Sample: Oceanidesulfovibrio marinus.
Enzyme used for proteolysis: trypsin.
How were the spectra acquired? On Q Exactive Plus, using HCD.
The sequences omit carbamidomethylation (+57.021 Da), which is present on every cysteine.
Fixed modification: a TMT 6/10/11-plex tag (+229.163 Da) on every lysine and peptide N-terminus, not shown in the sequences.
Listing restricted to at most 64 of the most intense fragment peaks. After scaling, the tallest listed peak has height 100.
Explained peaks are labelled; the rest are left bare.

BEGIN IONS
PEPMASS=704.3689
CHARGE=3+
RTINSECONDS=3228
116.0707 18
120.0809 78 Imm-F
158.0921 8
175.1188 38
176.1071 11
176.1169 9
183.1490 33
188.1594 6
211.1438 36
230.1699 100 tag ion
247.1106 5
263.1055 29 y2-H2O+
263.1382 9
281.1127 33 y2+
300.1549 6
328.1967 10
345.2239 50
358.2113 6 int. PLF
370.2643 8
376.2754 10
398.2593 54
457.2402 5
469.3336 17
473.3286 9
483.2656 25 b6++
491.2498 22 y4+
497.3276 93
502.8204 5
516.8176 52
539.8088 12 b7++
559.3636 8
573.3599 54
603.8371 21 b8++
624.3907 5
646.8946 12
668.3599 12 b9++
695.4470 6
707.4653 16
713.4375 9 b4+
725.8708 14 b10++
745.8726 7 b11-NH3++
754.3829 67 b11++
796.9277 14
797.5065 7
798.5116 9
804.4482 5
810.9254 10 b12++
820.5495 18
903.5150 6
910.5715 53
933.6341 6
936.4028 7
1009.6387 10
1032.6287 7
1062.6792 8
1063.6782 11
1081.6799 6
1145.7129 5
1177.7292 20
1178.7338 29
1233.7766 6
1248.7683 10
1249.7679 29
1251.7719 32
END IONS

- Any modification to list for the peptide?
  Yes. Modification entry: deamidation on N10.

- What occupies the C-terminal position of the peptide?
  Aspartate, written D.

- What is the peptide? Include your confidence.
  ELLQHDLQEN[Deamidated]GIPLFD
Confidence in the match: 98%